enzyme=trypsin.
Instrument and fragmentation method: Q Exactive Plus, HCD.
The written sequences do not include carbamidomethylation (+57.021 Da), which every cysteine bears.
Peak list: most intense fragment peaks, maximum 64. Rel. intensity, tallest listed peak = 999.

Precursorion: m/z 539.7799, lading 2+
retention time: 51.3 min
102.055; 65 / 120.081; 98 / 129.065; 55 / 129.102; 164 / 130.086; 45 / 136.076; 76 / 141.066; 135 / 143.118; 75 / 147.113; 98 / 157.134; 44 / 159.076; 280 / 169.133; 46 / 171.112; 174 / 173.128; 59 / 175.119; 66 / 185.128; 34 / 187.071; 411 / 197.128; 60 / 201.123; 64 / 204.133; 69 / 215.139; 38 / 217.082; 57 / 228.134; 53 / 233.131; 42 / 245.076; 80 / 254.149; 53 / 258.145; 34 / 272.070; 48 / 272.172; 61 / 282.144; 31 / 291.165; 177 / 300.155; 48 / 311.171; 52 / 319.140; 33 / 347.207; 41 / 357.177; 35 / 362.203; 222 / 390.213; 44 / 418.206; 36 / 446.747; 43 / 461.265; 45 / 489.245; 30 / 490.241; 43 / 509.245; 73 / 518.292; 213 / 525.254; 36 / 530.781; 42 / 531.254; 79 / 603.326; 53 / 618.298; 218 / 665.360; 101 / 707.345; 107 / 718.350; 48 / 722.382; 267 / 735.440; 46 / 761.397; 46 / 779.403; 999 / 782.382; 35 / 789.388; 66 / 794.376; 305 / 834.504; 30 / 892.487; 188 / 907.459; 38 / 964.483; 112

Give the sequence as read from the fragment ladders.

Precursor m/z 539.7799 at 2+ works out to 1077.545 Da neutral mass.

Series: y; read from: C-terminus; start: water plus a proton (19.018):
y1 147.113: +128.095 = K
y2 204.133: +57.020 = G
y3 291.165: +87.032 = S
y4 362.203: +71.038 = A
y 518.292: +156.089 = a gap that fits R, or G + V (order open)
y 665.360: +147.068 = F
y 722.382: +57.022 = G
y 779.403: +57.021 = G
y 892.487: +113.084 = L/I
Gap from the last y ion to MH+: 186.07 = a gap that fits W, or A + D, or E + G (order open)

b series from the N-terminal end, starting value H+ (1.007):
b 187.071: +186.064 = a gap that fits W, or A + D, or E + G (order open)
b 300.155: +113.084 = L/I
b 357.177: +57.022 = G

Putting the steps together: [186.064]LGGF[156.089]ASGK. This is not a full sequence. Each L may be isoleucine.

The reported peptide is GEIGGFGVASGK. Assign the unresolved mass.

The gap of 186.064 is GE, calculated 186.064.
The gap of 156.089 is GV, calculated 156.090.
Calculated mass 1077.545 Da; observed 1077.545 Da.

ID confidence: 99%
Explained peaks:
147.11	y1
204.13	y2
291.17	y3
362.20	y4
518.29	y6
665.36	y7
722.38	y8
779.40	y9
892.49	y10
446.75	y10^2
187.07	b2
300.16	b3
357.18	b4
129.10	y1-H2O
130.09	y1-NH3
761.40	y9-H2O
282.14	b3-H2O
159.08	a2
143.12	internal-IG-CO
171.11	internal-IG
228.13	internal-IGG
258.15	internal-VAS
319.14	internal-GGFG
102.06	immonium E
120.08	immonium F